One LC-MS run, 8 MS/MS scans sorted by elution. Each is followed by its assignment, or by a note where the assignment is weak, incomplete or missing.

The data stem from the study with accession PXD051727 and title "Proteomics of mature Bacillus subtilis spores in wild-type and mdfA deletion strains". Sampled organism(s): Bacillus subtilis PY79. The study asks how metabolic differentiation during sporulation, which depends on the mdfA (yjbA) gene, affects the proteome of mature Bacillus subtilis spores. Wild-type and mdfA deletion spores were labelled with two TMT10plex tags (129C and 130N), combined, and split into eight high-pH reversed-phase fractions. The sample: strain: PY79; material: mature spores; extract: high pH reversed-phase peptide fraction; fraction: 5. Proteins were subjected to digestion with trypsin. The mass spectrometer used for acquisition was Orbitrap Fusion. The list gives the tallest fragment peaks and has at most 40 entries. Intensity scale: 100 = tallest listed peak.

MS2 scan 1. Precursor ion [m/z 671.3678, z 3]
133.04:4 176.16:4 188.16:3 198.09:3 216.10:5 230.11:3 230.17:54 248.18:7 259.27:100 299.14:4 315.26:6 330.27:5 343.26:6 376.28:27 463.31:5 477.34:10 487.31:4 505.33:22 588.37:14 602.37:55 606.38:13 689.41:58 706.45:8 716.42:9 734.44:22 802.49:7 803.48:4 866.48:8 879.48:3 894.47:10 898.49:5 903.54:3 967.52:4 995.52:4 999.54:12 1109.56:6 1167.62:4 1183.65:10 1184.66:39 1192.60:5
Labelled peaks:
y1 +K(tmt) 376.28
y3 +PE 602.37
y4 +S 689.41
y5 +I 802.49
y6 +T 903.54
b2 +K(tmt)F 505.33
b3 +T 606.38
b4 +Q 734.44
b5 +C(cam) 894.47
b6 +T 995.52
b7 +N 1109.56
y2-H2O 487.31
b3-H2O 588.37
b8-H2O 1192.60
a1 330.27
a2 477.34
a4 706.45
a5 866.48
internal TN-H2O 198.09
internal TN 216.10
internal TQ 230.11
immonium C(cam) 133.04
tag ion 230.17
Suggested sequence: K(tmt)FTQC(cam)TNTISPEK(tmt) (confidence 95%)
Intensity explained: 61%; Organism: Bacillus subtilis; Order not shown by the fragments: K1-F2, P11-E12

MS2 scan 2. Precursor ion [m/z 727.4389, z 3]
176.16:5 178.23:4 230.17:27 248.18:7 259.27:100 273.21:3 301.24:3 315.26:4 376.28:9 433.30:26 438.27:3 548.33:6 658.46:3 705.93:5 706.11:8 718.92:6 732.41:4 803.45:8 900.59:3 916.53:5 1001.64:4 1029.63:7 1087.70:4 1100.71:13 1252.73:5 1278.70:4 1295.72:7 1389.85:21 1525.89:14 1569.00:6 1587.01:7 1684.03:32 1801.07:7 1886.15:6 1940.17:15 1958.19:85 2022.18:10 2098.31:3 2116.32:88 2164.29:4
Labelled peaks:
y1 +K(tmt) 376.28
y2 +G 433.30
y3 +N(deam) 548.33
b2 +(tmt)-AK(tmt) 658.46
b4 +LE 900.59
b5 +E 1029.63
b8-CH4SO 1569.00
b9-CH4SO 1684.03
a1 273.21
a5 1001.64
prec-CH4SO³⁺ 706.11
tag ion 230.17
Suggested sequence: (tmt)-AK(tmt)LEEVM(ox)K(tmt)N(deam)GK(tmt) (confidence 80%); or something else (confidence 20%)

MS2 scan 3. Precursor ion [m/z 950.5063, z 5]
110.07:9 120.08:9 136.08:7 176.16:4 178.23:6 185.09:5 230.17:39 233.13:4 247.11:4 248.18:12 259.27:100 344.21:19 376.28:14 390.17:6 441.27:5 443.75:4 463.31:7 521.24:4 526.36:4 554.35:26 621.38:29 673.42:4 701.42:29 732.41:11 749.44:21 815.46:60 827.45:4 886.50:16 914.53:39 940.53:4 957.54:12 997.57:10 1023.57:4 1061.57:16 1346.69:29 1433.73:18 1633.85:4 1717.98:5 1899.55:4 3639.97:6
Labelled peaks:
y1 +K(tmt) 376.28
y2 +S 463.31
y4 +GT 621.38
y5 +Q 749.44
y6 +H 886.50
y6²⁺ 443.75
y7 +A 957.54
y10 +PYE 1346.69
y11 +S 1433.73
y13 +SI 1633.85
b1 +(tmt)-N 344.21
b2 +P 441.27
b3 +L 554.35
b4 +F 701.42
b5 +N 815.46
b6 +V 914.53
b7 +M(ox) 1061.57
y5-NH3 732.41
b7-CH4SO 997.57
a3 526.36
a4 673.42
internal SP 185.09
internal VM(ox) 247.11
internal PYE 390.17
internal PDK(tmt)EQ 827.45
internal PDK(tmt)EQL 940.53
immonium H 110.07
immonium F 120.08
immonium Y 136.08
tag ion 230.17
Suggested sequence: (tmt)-NPLFNVM(ox)VTTENPDK(tmt)EQLTLQNLSISPYEAHQGTSK(tmt) isolated at M+1 (confidence 80%); or something else (confidence 20%)

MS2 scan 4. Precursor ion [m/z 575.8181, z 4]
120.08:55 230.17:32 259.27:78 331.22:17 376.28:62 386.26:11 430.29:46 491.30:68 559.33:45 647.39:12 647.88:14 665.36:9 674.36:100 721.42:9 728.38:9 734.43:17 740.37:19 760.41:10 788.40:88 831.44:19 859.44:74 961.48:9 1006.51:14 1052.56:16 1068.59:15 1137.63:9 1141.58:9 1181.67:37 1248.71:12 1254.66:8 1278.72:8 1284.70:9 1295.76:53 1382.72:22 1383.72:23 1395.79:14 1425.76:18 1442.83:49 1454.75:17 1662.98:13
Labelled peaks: none made
Suggested sequence: no confident match

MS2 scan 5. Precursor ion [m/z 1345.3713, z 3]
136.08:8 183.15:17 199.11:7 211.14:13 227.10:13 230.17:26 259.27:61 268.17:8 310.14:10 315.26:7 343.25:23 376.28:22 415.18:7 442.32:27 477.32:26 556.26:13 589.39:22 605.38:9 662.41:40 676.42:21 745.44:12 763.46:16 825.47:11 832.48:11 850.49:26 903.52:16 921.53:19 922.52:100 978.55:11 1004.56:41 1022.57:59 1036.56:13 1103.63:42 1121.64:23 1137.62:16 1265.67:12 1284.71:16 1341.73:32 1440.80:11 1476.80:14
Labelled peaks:
y1 +K(tmt) 376.28
y2 +T 477.32
y3 +Q 605.38
y4 +G 662.41
y5 +Y 825.47
y6 +P 922.52
y7 +N 1036.56
y8 +T 1137.62
y10 +GA 1265.67
b1 +(tmt)-I 343.25
b2 +V 442.32
b3 +F 589.39
b4 +S 676.42
b5 +S 763.46
b6 +S 850.49
b7 +A 921.53
b8 +T 1022.57
b9 +V 1121.64
b10 +Y 1284.71
b11 +G 1341.73
b12 +V 1440.80
b5-H2O 745.44
b6-H2O 832.48
b7-H2O 903.52
b8-H2O 1004.56
b9-H2O 1103.63
a1 315.26
internal PI-CO 183.15
internal PE-CO 199.11
internal PI 211.14
internal PE 227.10
internal PLG 268.17
internal PETS 415.18
internal PITED 556.26
immonium Y 136.08
tag ion 230.17
Suggested sequence: (tmt)-IVFSSSATVYGVPETSPITEDFPLGATNPYGQTK(tmt) isolated at M+2 (confidence 99%)
Intensity explained: 89%; Organism: Bacillus subtilis; Order not shown by the fragments: P13-L24, G25-A26

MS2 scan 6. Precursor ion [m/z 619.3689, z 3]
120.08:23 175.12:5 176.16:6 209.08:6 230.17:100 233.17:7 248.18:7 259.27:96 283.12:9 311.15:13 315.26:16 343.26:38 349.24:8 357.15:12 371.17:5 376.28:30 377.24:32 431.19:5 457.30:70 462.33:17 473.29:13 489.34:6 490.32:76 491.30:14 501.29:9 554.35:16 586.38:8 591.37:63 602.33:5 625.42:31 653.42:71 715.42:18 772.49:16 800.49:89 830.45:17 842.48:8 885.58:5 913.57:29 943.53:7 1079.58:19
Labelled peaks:
y1 +K(tmt) 376.28
y2 +D(-h2o) 473.29
y3 +I 586.38
y4 +E 715.42
y5 +D 830.45
y6 +L 943.53
b1 +(tmt)-L 343.26
b2 +N 457.30
b3 +P 554.35
b4 +V 653.42
b5 +F 800.49
b6 +L 913.57
a1 315.26
a4 625.42
a5 772.49
a6 885.58
immonium F 120.08
tag ion 230.17
Suggested sequence: (tmt)-LNPVFLLDEID(-h2o)K(tmt) (confidence 45%); or (tmt)-LNPVFLLDE(-h2o)IDK(tmt) (confidence 35%); or something else (confidence 20%)
Same sequence; the site is what is uncertain.
Organism: Bacillus subtilis

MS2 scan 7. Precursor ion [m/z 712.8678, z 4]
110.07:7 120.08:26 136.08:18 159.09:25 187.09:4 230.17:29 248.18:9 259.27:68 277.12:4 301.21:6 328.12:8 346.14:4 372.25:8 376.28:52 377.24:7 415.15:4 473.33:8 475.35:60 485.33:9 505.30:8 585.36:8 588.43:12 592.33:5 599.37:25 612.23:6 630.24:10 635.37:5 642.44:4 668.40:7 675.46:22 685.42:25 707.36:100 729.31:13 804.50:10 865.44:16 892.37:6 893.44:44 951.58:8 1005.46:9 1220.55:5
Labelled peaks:
y1 +K(tmt) 376.28
y2 +V 475.35
y3 +L 588.43
y4 +S 675.46
y5 +E 804.50
y6 +F 951.58
b1 +(tmt)-F 377.24
b2 +Q 505.30
b3 +S 592.33
b4 +D 707.36
b5 +W 893.44
b8 +PN(deam)N(deam) 1220.55
a5 865.44
internal FE 277.12
internal PN(deam)N(deam) 328.12
internal PN(deam)N(deam)S 415.15
internal PN(deam)N(deam)SSQ 630.24
immonium F 120.08
immonium Y 136.08
immonium W 159.09
tag ion 230.17
Suggested sequence: (tmt)-FQSDWPN(deam)N(deam)SSQVYLFESLVK(tmt) (confidence 90%)
Intensity explained: 67%; Organism: Bacillus subtilis; Order not shown by the fragments: P6-N8, S9-L14

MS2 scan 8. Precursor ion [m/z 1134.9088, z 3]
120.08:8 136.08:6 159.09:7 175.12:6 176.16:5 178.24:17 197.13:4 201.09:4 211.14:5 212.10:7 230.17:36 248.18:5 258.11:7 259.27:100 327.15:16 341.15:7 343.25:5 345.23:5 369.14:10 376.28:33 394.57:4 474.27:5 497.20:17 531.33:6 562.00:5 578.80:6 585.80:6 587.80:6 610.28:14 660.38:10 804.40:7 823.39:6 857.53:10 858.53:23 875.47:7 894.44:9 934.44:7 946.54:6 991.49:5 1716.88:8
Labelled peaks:
y1 +R 175.12
y3 +LG 345.23
y4 +E 474.27
y7 +FSD 823.39
b3 +(tmt)-SIT 531.33
b4 +E 660.38
b6 +SQ 875.47
immonium F 120.08
tag ion 230.17
Suggested sequence: (tmt)-SITESQNTTLM(ox)MIITNLENQAFSDELGR isolated at M+1 (confidence 40%); or (tmt)-SITESQNTTLMM(ox)IITNLENQAFSDELGR isolated at M+1 (confidence 40%); or something else (confidence 20%)
Same sequence; the site is what is uncertain.